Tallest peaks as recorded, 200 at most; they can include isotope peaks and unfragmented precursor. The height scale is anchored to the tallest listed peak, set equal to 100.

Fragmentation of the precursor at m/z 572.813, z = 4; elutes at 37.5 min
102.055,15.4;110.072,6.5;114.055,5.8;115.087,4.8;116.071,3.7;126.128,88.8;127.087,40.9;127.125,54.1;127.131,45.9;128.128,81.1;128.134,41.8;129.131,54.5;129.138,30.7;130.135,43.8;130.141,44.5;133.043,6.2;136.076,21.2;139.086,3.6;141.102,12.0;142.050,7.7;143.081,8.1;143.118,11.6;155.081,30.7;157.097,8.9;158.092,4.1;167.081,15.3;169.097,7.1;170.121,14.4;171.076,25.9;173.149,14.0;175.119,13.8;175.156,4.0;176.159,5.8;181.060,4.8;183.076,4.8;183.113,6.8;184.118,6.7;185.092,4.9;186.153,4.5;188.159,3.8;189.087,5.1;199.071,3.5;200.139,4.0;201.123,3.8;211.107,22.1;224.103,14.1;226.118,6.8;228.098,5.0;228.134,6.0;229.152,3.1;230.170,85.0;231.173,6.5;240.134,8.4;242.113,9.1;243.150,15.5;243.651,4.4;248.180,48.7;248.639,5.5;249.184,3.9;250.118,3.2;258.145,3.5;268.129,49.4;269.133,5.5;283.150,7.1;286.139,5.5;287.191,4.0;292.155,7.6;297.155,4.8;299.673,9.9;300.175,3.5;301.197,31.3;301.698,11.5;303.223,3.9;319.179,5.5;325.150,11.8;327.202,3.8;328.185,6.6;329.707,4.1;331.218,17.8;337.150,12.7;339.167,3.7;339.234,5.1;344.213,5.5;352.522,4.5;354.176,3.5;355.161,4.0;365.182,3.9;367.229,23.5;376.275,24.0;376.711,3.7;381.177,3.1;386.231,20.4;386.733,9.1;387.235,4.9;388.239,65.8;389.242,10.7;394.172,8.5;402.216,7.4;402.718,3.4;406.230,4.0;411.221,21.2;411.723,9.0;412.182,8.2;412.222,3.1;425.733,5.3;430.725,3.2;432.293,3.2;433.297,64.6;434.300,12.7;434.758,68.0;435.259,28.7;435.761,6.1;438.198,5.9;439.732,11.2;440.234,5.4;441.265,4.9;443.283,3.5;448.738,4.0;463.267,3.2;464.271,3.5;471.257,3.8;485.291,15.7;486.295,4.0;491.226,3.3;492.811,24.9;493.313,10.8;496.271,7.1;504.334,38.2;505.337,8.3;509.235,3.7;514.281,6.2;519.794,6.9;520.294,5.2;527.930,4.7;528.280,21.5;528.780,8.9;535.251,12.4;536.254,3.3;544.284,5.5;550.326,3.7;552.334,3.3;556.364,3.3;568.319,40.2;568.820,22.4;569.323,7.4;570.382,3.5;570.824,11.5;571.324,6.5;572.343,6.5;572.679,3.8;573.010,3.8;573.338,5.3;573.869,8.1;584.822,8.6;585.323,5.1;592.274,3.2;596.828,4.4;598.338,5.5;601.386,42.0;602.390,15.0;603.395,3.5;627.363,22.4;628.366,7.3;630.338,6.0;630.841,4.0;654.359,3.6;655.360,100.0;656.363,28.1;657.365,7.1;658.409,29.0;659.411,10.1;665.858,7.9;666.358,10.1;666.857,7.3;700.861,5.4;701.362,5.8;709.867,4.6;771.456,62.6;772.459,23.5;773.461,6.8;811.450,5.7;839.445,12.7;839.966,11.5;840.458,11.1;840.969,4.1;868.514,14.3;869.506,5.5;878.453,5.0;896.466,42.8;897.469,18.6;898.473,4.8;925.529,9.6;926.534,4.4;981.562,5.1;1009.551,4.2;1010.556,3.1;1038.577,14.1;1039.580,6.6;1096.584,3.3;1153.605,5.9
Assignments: 376.275 y_1+; 433.297 y_2+; 504.334 y_3+; 601.386 y_4+; 301.197 y_4++; 658.409 y_5+; 329.707 y_5++; 771.456 y_6+; 386.231 y_6++; 868.514 y_7+; 434.758 y_7++; 925.529 y_8+; 463.267 y_8++; 1038.577 y_9+; 519.794 y_9++; 568.319 y_10++; 596.828 y_11++; 331.218 b_1+; 388.239 b_2+; 485.291 b_3+; 598.338 b_4+; 655.360 b_5+; 839.445 b_7+; 896.466 b_8+; 1009.551 b_9+; 1096.584 b_10+; 1153.605 b_11+; 878.453 b_8-H2O+; 303.223 a_1+; 627.363 a_5+; 811.450 a_7+; 981.562 a_9+; 127.087 internal GP-CO; 141.102 internal PA-CO; 143.081 internal P(ox)G-CO; 155.081 internal GP; 157.097 internal PS-CO; 167.081 internal PS-H2O; 169.097 internal PA; 171.076 internal P(ox)G; 183.113 internal PP(ox)-CO; 185.092 internal PS; 201.123 internal IS; 211.107 internal PP(ox); 224.103 internal GPS-H2O; 226.118 internal GPA; 240.134 internal SGI-H2O; 242.113 internal GPS; 258.145 internal SGI; 268.129 internal GPP(ox); 325.150 internal GPP(ox)G; 339.167 internal P(ox)GPA; 355.161 internal P(ox)GPS; 365.182 internal PP(ox)GP; 381.177 internal P(ox)GPP(ox); 412.182 internal P(ox)GPSG; 438.198 internal P(ox)GPP(ox)G; 509.235 internal PP(ox)GPSG; 535.251 internal PP(ox)GPP(ox)G; 230.170 whole tag; 126.128 tag reporter; 127.125 tag reporter; 127.131 tag reporter; 128.128 tag reporter; 128.134 tag reporter; 129.131 tag reporter; 129.138 tag reporter; 130.135 tag reporter; 130.141 tag reporter; 231.173 whole tag isotope; 269.133 internal GPP(ox) isotope; 301.698 y_4++ isotope; 386.733 y_6++ isotope; 387.235 y_6++ 2nd isotope; 389.242 b_2+ isotope; 434.300 y_2+ isotope; 435.259 y_7++ isotope; 435.761 y_7++ 2nd isotope; 486.295 b_3+ isotope; 505.337 y_3+ isotope; 520.294 y_9++ isotope; 536.254 internal PP(ox)GPP(ox)G isotope; 568.820 y_10++ isotope; 569.323 y_10++ 2nd isotope; 602.390 y_4+ isotope; 603.395 y_4+ 2nd isotope; 628.366 a_5+ isotope; 656.363 b_5+ isotope; 657.365 b_5+ 2nd isotope; 659.411 y_5+ isotope; 772.459 y_6+ isotope; 773.461 y_6+ 2nd isotope; 897.469 b_8+ isotope; 898.473 b_8+ 2nd isotope; 926.534 y_8+ isotope; 1010.556 b_9+ isotope; 1039.580 y_9+ isotope
Peptide: (tmt)-TGPP(ox)GPSGISGPP(ox)GPP(ox)GPAGK(tmt), 90%
Elemental formula: C95[13C]8H164N24[15N]2O32 | Calculated mass: 2287.2214 Da | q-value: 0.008 | Organism: Homo sapiens | Observed mass: 2287.223 Da

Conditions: The material is from Homo sapiens. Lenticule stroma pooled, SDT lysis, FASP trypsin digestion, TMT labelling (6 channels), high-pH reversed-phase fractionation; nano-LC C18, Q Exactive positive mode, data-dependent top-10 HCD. Recorded for this sample: run type: fraction series; material: corneal stroma tissue (surgical lenticule); clinical group: myopia; tmt channels: low myopia (3 pools) and high myopia (3 pools); fraction: fraction 11. Digest: trypsin. Fragmentation was carried out by HCD, with Q Exactive as the instrument.